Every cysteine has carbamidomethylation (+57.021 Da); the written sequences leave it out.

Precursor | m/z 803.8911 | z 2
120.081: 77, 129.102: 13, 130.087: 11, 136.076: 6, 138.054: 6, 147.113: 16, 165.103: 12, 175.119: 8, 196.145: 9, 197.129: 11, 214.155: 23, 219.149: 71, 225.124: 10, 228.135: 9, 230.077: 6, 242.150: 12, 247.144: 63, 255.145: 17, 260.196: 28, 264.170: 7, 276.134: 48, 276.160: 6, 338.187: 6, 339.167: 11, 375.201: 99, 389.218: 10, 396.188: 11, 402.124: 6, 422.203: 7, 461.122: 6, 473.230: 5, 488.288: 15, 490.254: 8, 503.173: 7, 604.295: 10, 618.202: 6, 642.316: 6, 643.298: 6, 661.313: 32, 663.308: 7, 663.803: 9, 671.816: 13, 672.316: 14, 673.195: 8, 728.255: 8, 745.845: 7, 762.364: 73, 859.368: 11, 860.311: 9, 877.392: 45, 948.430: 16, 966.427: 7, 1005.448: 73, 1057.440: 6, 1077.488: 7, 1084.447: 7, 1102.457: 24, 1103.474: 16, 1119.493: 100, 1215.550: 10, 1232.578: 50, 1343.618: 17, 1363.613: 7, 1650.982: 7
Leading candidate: VFQINGADTGNDDLK
Assignment confidence: confident
Mods: none | Error: +2.6 ppm | Share of listed intensity explained: 75% | Observed mass: 1605.768 Da | Order not fixed by the main ion series: V1-F2
Interpreted peaks:
120.081: 77 immonium F, 129.102: 13 y1-H2O, 130.087: 11 y1-NH3, 136.076: 6 ?, 138.054: 6 ?, 147.113: 16 y1, 165.103: 12 ?, 175.119: 8 ?, 196.145: 9 ?, 197.129: 11 ?, 214.155: 23 internal QI-CO, 219.149: 71 a2, 225.124: 10 ?, 228.135: 9 internal IN, 230.077: 6 internal ND, 242.150: 12 internal QI, 247.144: 63 b2, 255.145: 17 ?, 260.196: 28 y2, 264.170: 7 ?, 276.134: 48 internal FQ, 276.160: 6 ?, 338.187: 6 ?, 339.167: 11 ?, 375.201: 99 b3, 389.218: 10 internal FQI, 396.188: 11 ?, 402.124: 6 internal GNDD, 422.203: 7 ?, 461.122: 6 ?, 473.230: 5 y4-NH3, 488.288: 15 b4, 490.254: 8 y4, 503.173: 7 ?, 604.295: 10 y5, 618.202: 6 ?, 642.316: 6 ?, 643.298: 6 y6-H2O, 661.313: 32 y6, 663.308: 7 ?, 663.803: 9 ?, 671.816: 13 y13-H2O²⁺, 672.316: 14 y13-NH3²⁺, 673.195: 8 ?, 728.255: 8 ?, 745.845: 7 y14-NH3²⁺, 762.364: 73 y7, 859.368: 11 ?, 860.311: 9 ?, 877.392: 45 y8, 948.430: 16 y9, 966.427: 7 ?, 1005.448: 73 y10, 1057.440: 6 ?, 1077.488: 7 ?, 1084.447: 7 ?, 1102.457: 24 y11-NH3, 1103.474: 16 ?, 1119.493: 100 y11, 1215.550: 10 ?, 1232.578: 50 ?, 1343.618: 17 y13-NH3, 1363.613: 7 ?, 1650.982: 7 ?

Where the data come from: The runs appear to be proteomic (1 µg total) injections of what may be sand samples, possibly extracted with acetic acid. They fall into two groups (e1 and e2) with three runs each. Peptides were generated by digestion with trypsin. The experiment used HCD for fragmentation.